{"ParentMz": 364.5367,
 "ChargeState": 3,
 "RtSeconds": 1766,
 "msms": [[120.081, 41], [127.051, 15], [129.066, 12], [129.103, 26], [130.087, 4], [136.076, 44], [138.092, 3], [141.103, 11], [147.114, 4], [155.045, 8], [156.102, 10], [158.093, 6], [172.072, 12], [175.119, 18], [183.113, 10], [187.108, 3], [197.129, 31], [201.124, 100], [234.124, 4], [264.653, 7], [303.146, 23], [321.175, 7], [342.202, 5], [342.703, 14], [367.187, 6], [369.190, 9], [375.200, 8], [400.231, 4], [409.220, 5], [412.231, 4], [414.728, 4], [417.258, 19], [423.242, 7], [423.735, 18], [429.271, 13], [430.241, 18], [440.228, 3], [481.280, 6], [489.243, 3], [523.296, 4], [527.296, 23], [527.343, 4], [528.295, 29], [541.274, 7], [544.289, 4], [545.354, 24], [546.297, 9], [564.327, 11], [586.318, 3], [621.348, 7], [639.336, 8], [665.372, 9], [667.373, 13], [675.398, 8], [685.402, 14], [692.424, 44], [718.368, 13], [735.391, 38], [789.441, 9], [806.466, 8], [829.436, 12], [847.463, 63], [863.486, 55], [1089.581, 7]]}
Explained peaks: 120.081 (immonium F) | 129.103 (y1-H2O) | 130.087 (y1-NH3) | 147.114 (y1) | 201.124 (a2) | 400.231 (y3-NH3) | 417.258 (y3) | 423.735 (y7-NH3++) | 527.343 (y4-H2O) | 545.354 (y4) | 675.398 (y5-NH3) | 692.424 (y5) | 789.441 (y6-NH3) | 806.466 (y6) | 863.486 (y7)
Candidates, best first:
1. DLGNFKRNK: high, 99%
Modified residues: none
Formula: C47H78N16O14
Calculated monoisotopic mass: 1090.5883 Da
Intensity explained: 38%
Backbone bonds with an ion: 6 of 8
Organism: Homo sapiens
Neutral mass: 1090.588 Da
Order not fixed by the main ion series: D1-L2, R7-N8

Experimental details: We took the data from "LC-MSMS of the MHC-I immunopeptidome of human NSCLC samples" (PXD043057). Material from Homo sapiens was analysed. These are peptides measured without any protease digest. Data acquired on orbitrap.